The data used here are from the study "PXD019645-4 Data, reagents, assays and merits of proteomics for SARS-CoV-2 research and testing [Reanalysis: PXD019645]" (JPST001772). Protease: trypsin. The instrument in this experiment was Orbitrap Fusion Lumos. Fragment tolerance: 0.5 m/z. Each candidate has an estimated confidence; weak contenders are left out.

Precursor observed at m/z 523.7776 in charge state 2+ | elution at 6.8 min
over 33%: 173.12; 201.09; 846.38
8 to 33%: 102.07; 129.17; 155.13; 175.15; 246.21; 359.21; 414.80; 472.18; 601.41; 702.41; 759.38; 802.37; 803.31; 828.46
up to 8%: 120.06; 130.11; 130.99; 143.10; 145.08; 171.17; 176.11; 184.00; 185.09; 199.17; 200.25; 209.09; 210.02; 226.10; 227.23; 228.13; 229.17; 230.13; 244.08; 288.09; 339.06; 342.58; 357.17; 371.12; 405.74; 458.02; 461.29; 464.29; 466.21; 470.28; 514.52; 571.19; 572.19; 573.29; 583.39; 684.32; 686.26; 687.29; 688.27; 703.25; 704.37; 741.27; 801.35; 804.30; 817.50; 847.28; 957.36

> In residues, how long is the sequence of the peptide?
It has 10 residues.

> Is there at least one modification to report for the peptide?
No, none.

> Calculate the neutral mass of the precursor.
1045.541 Da, which is the difference m/z − 1.00728 multiplied by 2.

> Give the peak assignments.
173.12 → a2+
175.15 → y1+
201.09 → b2+
246.21 → y2+
288.09 → b3+
359.21 → y3+
414.80 → y8-H2O++
472.18 → y4+
583.39 → y5-H2O+
601.41 → y5+
684.32 → y6-H2O+
688.27 → b7+
702.41 → y6+
703.25 → y6+ M+1
759.38 → y7+
801.35 → b8+
828.46 → y8-H2O+
846.38 → y8+
847.28 → y8+ M+1

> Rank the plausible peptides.
AESGTELLAR
Certainty: high